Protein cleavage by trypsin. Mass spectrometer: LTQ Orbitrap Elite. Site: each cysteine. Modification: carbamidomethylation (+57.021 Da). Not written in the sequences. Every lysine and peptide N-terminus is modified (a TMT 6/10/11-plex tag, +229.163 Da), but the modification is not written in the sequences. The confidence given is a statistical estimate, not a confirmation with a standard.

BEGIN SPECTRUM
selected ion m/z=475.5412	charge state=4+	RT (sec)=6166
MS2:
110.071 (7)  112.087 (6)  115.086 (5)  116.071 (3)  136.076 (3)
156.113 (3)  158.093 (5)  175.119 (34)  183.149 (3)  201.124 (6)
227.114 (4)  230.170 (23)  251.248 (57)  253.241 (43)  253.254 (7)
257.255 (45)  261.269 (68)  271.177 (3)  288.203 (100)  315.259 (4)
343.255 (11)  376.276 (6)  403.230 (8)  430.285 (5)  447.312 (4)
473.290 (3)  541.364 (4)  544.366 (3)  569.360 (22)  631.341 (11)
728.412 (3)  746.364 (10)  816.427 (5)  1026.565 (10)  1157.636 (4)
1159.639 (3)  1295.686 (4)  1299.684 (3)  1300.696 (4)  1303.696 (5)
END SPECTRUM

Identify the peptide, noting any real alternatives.
LSRPLKDLDDIR
Confidence in the match: near certain, 99%

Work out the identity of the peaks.
288.203 y2; 175.119 y1; 230.170 intact tag; 569.360 b3-NH3; 631.341 y5; 343.255 b1; 746.364 y6; 403.230 y3; 112.087 immonium R-NH3; 158.093 y1-NH3; 430.285 b2; 315.259 a1; 271.177 y2-NH3

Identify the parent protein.
Dynein heavy chain, axonemal (MGAL_10B002493, A0A8B6FN07), residues 603 to 614 (not unique: other genes encoding it, 1).

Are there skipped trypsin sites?
Uncut after K6; total 1.